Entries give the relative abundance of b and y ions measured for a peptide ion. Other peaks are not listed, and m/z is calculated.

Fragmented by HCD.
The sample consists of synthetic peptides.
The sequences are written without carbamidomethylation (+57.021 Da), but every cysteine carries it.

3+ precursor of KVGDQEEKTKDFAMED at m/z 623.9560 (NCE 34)
134.045   999 <y1>
228.171   200 <b2>
263.087   320 <y2>
285.192   53 <b3>
394.128   129 <y3>
400.219   299 <b4>
508.256   39 <b9 2+>
528.278   111 <b5>
572.304   159 <b10 2+>
629.817   99 <b11 2+>
657.320   228 <b6>
703.352   144 <b12 2+>
738.870   478 <b13 2+>
786.363   217 <b7>
804.390   348 <b14 2+>
821.849   94 <y14 2+>
868.912   42 <b15 2+>
914.458   99 <b8>
1015.505   49 <b9>

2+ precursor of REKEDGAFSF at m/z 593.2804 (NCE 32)
166.086   676 <y1>
253.118   999 <y2>
286.151   122 <b2>
329.661   56 <b5 2+>
358.172   40 <b6 2+>
393.691   200 <b7 2+>
400.187   105 <y3>
414.246   141 <b3>
467.225   312 <b8 2+>
510.741   320 <b9 2+>
528.245   35 <y5>
543.289   307 <b4>
643.272   16 <y6>
658.315   910 <b5>
715.337   245 <b6>
786.374   651 <b7>
933.442   632 <b8>
1020.474   130 <b9>

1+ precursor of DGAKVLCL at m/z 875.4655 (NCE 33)
173.056   65 <b2>
244.093   127 <b3>
292.133   128 <y2>
372.188   366 <b4>
405.217   42 <y3>
471.256   999 <b5>
504.285   10 <y4>
584.340   409 <b6>
632.380   76 <y5>
703.417   14 <y6>
744.371   94 <b7>
760.439   36 <y7>

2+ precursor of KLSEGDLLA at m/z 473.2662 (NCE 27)
203.139   108 <y2>
242.186   9 <b2>
315.658   9 <b6 2+>
329.218   9 <b3>
372.200   20 <b7 2+>
428.742   6 <b8 2+>
458.261   8 <b4>
515.282   6 <b5>
630.309   218 <b6>
743.393   999 <b7>
856.477   174 <b8>

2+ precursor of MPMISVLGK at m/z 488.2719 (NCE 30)
147.113   58 <y1>
204.134   118 <y2>
229.101   184 <b2>
317.218   95 <y3>
360.141   85 <b3>
416.287   35 <y4>
422.752   999 <y8 2+>
473.225   26 <b4>
503.319   201 <y5>
616.403   333 <y6>
659.326   10 <b6>
747.443   424 <y7>
829.431   6 <b8>
844.496   526 <y8>

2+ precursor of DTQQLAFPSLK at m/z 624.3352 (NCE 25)
147.113   80 <y1>
217.082   121 <b2>
260.197   29 <y2>
345.140   101 <b3>
347.229   56 <y3>
444.282   834 <y4>
452.269   8 <y8 2+>
473.199   292 <b4>
516.298   191 <y9 2+>
566.822   33 <y10 2+>
586.283   279 <b5>
591.350   587 <y5>
657.320   201 <b6>
662.387   999 <y6>
775.471   599 <y7>
804.389   144 <b7>
901.441   9 <b8>
903.530   530 <y8>
1031.588   105 <y9>
1101.557   12 <b10>

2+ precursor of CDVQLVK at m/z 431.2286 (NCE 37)
147.113   999 <y1>
246.181   561 <y2>
276.065   813 <b2>
359.265   328 <y3>
375.133   598 <b3>
487.324   183 <y4>
503.192   201 <b4>
586.392   199 <y5>
616.276   44 <b5>
701.419   173 <y6>

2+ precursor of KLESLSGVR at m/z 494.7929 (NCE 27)
175.119   98 <y1>
242.186   115 <b2>
331.209   52 <y3>
371.229   96 <b3>
418.241   196 <y4>
430.745   10 <y8 2+>
458.261   23 <b4>
531.325   112 <y5>
571.345   46 <b5>
618.357   416 <y6>
715.398   14 <b7>
747.400   999 <y7>
814.467   55 <b8>
860.484   805 <y8>

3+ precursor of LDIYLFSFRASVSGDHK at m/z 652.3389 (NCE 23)
147.113   42 <y1>
229.118   329 <b2>
284.172   108 <y2>
342.202   355 <b3>
505.266   137 <b4>
543.252   77 <y5>
552.283   80 <y10 2+>
578.313   38 <b9 2+>
595.799   217 <y11 2+>
618.350   103 <b5>
642.321   27 <y6>
669.333   632 <y12 2+>
725.875   672 <y13 2+>
800.390   73 <y8>
807.407   999 <y14 2+>
863.949   752 <y15 2+>
921.463   360 <y16 2+>

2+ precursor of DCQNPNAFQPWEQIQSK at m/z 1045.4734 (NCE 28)
147.113   18 <y1>
234.145   94 <y2>
276.065   135 <b2>
362.203   137 <y3>
404.123   135 <b3>
475.287   89 <y4>
518.166   296 <b4>
603.346   112 <y5>
615.219   27 <b5>
729.262   20 <b6>
732.389   100 <y6>
786.894   229 <y13 2+>
800.299   142 <b7>
843.915   46 <y14 2+>
907.945   37 <y15 2+>
918.468   30 <y7>
947.368   142 <b8>
1015.521   999 <y8>
1075.426   185 <b9>
1143.579   211 <y9>
1290.648   232 <y10>
1358.558   6 <b11>
1361.685   106 <y11>
1475.728   36 <y12>
1487.601   8 <b12>
1572.781   308 <y13>
1686.823   32 <y14>

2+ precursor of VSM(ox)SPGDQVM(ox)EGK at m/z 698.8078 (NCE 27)
147.113   17 <y1>
187.108   46 <b2>
204.134   97 <y2>
333.177   80 <y3>
334.143   133 <b3>
421.175   260 <b4>
480.212   139 <y4>
488.724   203 <y9 2+>
518.228   14 <b5>
532.240   74 <y10 2+>
575.249   10 <b6>
579.281   61 <y5>
605.758   234 <y11 2+>
649.274   235 <y12 2+>
707.339   83 <y6>
818.335   26 <b8>
822.366   34 <y7>
879.388   102 <y8>
917.403   33 <b9>
976.440   999 <y9>
1063.472   442 <y10>
1193.481   21 <b11>
1210.508   40 <y11>
1250.503   6 <b12>
1297.540   16 <y12>